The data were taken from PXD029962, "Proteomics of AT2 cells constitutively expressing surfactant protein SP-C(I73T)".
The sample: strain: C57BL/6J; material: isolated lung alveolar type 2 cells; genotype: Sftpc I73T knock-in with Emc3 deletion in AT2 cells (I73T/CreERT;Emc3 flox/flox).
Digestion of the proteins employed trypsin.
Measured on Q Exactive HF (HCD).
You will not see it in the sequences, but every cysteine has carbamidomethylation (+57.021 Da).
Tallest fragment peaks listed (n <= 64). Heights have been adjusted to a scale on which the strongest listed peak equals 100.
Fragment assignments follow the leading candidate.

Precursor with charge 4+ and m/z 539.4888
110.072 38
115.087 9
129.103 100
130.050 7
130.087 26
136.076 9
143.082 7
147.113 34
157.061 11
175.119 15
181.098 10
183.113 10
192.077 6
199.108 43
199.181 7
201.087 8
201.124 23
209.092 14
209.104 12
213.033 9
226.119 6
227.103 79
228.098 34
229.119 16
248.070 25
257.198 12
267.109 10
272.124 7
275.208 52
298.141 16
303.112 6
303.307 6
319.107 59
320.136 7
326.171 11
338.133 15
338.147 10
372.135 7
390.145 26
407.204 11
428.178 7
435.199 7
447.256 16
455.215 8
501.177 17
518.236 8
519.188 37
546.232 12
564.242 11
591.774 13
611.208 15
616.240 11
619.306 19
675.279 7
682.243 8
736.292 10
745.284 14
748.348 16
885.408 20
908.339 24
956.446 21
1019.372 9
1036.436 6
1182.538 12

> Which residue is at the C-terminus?
That is lysine (K).

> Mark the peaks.
y1 +K at 147.113, y2 +K at 275.208, y4 +GD at 447.256, y6 +GD at 619.306, y7 +E at 748.348, y8 +H at 885.408, y9 +A at 956.446, y11 +PE at 1182.538, y11^2 at 591.774, b2 +SC at 248.070, b3 +A at 319.107, b4 +A at 390.145, b5 +E at 519.188, b6 +P at 616.240, b7 +E at 745.284, y1-18 at 129.103, y1-17 at 130.087, y2-18 at 257.198, b4-18 at 372.135, b5-18 at 501.177, int AA-28 at 115.087, int AA at 143.082, int EP-28 at 199.108, int AE at 201.087, int EV-28 at 201.124, int EP-18 at 209.092, int AH at 209.104, int EP at 227.103, int EV at 229.119, int HE at 267.109, int AAE at 272.124, int AEP at 298.141, int CAA at 303.112, int EAH-18 at 320.136, int PEV at 326.171, int EAH at 338.147, int PEAH at 435.199, int EPEV at 455.215, int PEAHE at 564.242, imm(H) at 110.072

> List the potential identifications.
  SCAAEPEVEPEAHEGDGDKK, 99%

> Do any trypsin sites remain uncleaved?
Count: 1. Location: after K19.

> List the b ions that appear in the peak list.
b2, b3, b4, b5, b6 and b7.

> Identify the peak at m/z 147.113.
Identity of m/z 147.113: y1 - the last residue (K), charge 1+.

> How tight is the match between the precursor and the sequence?
The calculated value is m/z 539.4866, and the resulting error is +4.1 ppm.